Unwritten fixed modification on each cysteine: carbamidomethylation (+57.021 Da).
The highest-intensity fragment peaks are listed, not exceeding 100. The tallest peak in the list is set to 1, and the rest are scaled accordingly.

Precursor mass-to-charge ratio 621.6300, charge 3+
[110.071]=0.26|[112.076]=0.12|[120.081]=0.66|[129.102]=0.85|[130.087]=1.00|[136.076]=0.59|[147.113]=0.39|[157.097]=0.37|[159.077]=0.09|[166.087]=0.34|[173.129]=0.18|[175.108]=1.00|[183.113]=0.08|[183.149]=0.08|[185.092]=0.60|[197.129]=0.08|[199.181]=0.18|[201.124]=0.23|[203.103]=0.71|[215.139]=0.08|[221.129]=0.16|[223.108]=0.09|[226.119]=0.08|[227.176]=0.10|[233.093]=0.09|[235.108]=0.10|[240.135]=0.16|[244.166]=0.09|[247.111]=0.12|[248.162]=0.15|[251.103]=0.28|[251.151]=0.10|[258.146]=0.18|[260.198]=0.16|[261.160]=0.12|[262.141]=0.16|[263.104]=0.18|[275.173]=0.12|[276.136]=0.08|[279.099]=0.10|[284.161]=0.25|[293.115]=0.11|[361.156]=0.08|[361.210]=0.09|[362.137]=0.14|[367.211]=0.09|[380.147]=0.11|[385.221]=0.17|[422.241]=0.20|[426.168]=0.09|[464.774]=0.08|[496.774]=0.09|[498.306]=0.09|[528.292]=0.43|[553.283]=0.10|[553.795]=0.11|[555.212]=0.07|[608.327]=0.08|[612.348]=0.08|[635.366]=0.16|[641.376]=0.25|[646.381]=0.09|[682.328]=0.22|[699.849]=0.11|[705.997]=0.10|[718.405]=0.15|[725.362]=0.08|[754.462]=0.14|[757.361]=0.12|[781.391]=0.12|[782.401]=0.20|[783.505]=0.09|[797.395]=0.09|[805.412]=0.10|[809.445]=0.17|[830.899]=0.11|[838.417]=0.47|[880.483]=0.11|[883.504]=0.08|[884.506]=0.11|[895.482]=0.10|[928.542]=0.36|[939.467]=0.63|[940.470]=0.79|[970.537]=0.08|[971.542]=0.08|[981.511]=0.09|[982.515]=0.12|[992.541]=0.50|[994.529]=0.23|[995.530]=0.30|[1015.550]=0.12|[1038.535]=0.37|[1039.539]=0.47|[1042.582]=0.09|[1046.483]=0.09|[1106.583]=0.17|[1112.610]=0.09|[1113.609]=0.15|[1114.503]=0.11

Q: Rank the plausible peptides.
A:
  TTFDYENPLM(ox)HIHTK: near certain

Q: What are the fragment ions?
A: 130.087 (y(1)-NH3), 175.108 (a(2)), 129.102 (y(1)-H2O), 203.103 (b(2)), 120.081 (imm F), 185.092 (b(2)-H2O), 136.076 (imm Y), 992.541 (y(8)), 147.113 (y(1)), 928.542 (y(8)-CH4SO), 110.071 (imm H), 782.401 (y(6)), 385.221 (y(3)), 1106.583 (y(9)), 635.366 (y(5)), 248.162 (y(2)), 718.405 (y(6)-CH4SO), 757.361 (y(12) 2+), 830.899 (y(13) 2+), 699.849 (y(11) 2+), 553.795 (y(9) 2+), 895.482 (y(7)), 367.211 (y(3)-H2O), 1042.582 (y(9)-CH4SO), 426.168 (int(FDY)), 496.774 (y(8) 2+), 498.306 (y(4)), 725.362 (y(12)-CH4SO 2+), 608.327 (int(PLM(ox)HI)), 464.774 (y(8)-CH4SO 2+), 555.212 (int(FDYE))